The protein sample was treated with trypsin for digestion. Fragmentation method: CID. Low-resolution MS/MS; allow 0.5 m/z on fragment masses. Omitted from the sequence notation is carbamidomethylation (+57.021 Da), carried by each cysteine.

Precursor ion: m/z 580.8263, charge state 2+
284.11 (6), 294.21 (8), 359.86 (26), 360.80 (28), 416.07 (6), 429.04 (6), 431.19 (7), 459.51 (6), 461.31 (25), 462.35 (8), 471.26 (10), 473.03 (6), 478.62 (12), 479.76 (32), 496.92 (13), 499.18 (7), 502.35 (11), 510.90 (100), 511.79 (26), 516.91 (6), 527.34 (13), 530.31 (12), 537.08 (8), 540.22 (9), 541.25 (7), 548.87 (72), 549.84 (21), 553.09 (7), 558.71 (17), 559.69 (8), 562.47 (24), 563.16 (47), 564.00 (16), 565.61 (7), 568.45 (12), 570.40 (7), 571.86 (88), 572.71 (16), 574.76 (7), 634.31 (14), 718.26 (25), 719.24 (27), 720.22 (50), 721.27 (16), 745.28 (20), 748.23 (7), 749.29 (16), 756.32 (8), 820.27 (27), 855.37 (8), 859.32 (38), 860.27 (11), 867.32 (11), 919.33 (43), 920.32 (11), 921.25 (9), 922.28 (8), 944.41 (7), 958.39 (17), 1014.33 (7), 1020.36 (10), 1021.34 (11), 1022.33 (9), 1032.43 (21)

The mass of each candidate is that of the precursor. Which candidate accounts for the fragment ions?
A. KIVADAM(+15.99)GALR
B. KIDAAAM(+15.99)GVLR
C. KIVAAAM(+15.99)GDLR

KIVADAM(+15.99)GALR (A). Matched b and y fragment ions: 10 for A, 5 for B and 5 for C.

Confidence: high, 99%
Annotated peaks:
m/z 416.07: y4
m/z 563.16: y5
m/z 634.31: y6
m/z 749.29: y7
m/z 820.27: y8
m/z 919.33: y9
m/z 1032.43: y10
m/z 516.91: y10²⁺
m/z 527.34: b5
m/z 745.28: b7
m/z 1014.33: y10-H2O
m/z 855.37: b9-H2O
m/z 499.18: a5
m/z 958.39: a10
m/z 571.86: p-H2O²⁺
m/z 564.00: y5+i
m/z 920.32: y9+i